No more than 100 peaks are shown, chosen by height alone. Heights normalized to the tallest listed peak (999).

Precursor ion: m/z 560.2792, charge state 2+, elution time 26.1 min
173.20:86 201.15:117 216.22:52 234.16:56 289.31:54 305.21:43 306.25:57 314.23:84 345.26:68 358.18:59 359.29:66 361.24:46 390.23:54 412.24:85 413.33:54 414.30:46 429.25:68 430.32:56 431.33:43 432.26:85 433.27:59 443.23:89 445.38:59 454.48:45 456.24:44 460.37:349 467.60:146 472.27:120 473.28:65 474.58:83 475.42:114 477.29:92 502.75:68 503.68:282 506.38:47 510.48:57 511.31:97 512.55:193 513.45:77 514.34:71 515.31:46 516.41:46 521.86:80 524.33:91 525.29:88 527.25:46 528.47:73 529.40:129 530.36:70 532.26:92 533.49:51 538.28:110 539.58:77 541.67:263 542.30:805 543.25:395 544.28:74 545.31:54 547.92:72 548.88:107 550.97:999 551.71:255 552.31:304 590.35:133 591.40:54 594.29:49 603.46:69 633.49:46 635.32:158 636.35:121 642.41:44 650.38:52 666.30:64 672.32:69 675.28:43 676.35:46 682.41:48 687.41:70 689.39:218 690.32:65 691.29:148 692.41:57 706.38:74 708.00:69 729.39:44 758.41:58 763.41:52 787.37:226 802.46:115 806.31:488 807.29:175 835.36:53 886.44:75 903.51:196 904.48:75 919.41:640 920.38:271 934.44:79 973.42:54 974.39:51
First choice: SLLDEEQASK
P(correct): 99%
Modified residues: none
Theoretical neutral mass: 1118.5455 Da
Precursor error: -1.5 ppm
Intensity explained: 31%
Bond coverage: 7 of 9
Species: Chlamydomonas reinhardtii
Measured neutral mass: 1118.544 Da
Residues the ladder does not order: S1-L2
Peak annotations:
173.20,a2
201.15,b2
234.16,y2
305.21,y3
314.23,b3
429.25,b4
460.37,y8++
550.97,prec-H2O++
687.41,b6
691.29,y6
692.41,y6 13C
806.31,y7
807.29,y7 13C
886.44,b8
919.41,y8
920.38,y8 13C
973.42,b9

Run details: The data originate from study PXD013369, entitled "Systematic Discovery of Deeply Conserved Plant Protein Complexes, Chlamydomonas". The sample was prepared from Chlamydomonas reinhardtii. Digestion of the proteins employed trypsin. Precursors were fragmented using CID. Expect fragment mass errors of up to 0.5 m/z.